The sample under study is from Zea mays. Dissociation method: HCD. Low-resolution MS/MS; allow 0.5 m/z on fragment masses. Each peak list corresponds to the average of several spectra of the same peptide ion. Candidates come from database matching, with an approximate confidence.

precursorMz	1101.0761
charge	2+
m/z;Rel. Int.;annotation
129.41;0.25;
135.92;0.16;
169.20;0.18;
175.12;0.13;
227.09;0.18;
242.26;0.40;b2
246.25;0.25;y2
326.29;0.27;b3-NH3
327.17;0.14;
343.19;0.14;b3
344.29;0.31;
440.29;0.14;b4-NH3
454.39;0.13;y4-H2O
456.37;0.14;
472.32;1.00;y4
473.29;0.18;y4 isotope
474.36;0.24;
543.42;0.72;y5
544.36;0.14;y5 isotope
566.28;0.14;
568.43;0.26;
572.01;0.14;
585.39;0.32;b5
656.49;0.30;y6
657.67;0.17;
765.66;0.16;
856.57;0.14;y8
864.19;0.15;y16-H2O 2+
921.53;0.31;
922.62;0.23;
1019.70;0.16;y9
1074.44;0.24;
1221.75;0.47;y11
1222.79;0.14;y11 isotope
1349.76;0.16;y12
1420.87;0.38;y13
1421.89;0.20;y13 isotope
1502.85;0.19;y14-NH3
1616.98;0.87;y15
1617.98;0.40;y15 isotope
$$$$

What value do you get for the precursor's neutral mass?
A neutral mass of 2200.138 Da follows from (m/z − 1.00728) × 2.

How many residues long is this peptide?
Its length is 20 residues.

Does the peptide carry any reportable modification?
None to report.

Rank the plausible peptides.
LQTNQPVAQSDYTVIAPEVK
Match confidence: very high

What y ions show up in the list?
y2, y4, y5, y6, y8, y9, y11, y12, y13 and y15.

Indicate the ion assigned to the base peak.
The peak at m/z 472.32 comes from y4, that is, the last 4 residues (PEVK), charge 1+.

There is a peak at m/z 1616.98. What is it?
The peak at m/z 1616.98 comes from y15, that is, the last 15 residues (PVAQSDYTVIAPEVK), charge 1+.

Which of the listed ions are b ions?
b2, b3 and b5.